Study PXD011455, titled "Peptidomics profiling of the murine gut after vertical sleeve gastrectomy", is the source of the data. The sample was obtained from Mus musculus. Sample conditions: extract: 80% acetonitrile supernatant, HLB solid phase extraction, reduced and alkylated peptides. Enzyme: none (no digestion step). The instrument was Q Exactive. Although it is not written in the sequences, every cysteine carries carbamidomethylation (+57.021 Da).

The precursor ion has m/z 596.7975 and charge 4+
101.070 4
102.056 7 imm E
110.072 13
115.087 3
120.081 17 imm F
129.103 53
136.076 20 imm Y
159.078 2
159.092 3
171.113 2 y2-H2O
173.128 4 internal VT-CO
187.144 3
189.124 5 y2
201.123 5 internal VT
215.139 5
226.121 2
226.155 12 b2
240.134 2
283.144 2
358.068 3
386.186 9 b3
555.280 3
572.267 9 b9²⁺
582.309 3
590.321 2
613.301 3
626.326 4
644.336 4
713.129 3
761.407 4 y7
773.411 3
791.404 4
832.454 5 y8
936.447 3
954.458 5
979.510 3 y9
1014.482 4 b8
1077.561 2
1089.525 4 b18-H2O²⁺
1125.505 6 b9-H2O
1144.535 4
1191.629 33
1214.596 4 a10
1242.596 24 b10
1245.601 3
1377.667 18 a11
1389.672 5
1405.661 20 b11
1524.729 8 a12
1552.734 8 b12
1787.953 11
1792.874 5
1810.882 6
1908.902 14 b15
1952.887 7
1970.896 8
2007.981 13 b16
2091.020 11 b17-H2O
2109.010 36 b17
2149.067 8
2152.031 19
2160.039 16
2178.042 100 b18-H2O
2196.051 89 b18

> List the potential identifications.
PKCPKCDKEVYFAERVTSLG
Confidence in the match: 98%
Other candidates: none found

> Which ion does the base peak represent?
That peak, m/z 2178.042, is b18-H2O: the first 18 residues (PKCPKCDKEVYFAERVTS), charge 1+ after loss of water.

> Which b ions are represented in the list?
b2, b3, b8, b9, b10, b11, b12, b15, b16, b17 and b18.

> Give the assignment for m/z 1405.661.
That's b11 at m/z 1405.661, in other words the first 11 residues (PKCPKCDKEVY), charge 1+.